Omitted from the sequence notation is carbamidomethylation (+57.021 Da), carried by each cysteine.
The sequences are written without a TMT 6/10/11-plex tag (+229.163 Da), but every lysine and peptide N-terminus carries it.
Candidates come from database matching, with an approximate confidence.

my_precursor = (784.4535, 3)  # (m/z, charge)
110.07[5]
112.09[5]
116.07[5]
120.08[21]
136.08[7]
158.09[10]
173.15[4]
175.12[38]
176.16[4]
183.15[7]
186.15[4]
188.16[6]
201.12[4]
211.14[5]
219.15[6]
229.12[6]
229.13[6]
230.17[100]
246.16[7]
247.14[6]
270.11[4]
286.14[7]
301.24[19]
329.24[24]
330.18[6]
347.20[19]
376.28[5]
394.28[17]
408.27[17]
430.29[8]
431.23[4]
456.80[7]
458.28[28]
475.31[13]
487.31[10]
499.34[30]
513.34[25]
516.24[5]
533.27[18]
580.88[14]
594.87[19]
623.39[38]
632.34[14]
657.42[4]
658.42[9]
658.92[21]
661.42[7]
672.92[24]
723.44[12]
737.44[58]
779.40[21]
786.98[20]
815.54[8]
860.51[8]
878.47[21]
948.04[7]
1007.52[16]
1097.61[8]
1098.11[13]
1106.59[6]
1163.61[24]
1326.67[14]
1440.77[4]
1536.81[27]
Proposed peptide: VEKPLYGVEVFVGETAR
Conf.: 0.99
Modified residues: only the fixed ones | Bond coverage: 15 of 16 | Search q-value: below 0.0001 | Protein: Titin (Ttn, A2ASS6) | Protein's organism: Mus musculus | Order not fixed by the main ion series: G13-E14
Fragment ions: 175.12: y1 | 246.16: y2 | 347.20: y3 | 533.27: y5 | 632.34: y6 | 779.40: y7 | 878.47: y8 | 1007.52: y9 | 1106.59: y10 | 1163.61: y11 | 1326.67: y12 | 1536.81: y14 | 329.24: b1 | 458.28: b2 | 815.54: b3 | 408.27: b3^2 | 456.80: b4^2 | 513.34: b5^2 | 594.87: b6^2 | 623.39: b7^2 | 672.92: b8^2 | 737.44: b9^2 | 786.98: b10^2 | 860.51: b11^2 | 158.09: y1-NH3 | 229.13: y2-NH3 | 330.18: y3-NH3 | 516.24: y5-NH3 | 431.23: y8-NH3^2 | 301.24: a1 | 430.29: a2 | 183.15: PL-CO internal | 201.12: VE-CO internal | 211.14: PL internal | 219.15: VF-CO internal | 229.12: VE internal | 247.14: VF internal | 286.14: GVE internal | 487.31: EK internal | 112.09: imm(R-NH3) | 120.08: imm(F) | 136.08: imm(Y) | 230.17: cleaved tag

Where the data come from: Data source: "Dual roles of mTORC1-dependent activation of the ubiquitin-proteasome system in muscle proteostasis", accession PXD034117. Organism of origin: Mus musculus. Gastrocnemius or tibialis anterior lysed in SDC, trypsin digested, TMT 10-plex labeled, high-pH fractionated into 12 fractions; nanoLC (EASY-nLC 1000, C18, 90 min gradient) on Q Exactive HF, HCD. The peptides result from digestion with trypsin. Instrument used: Q Exactive HF.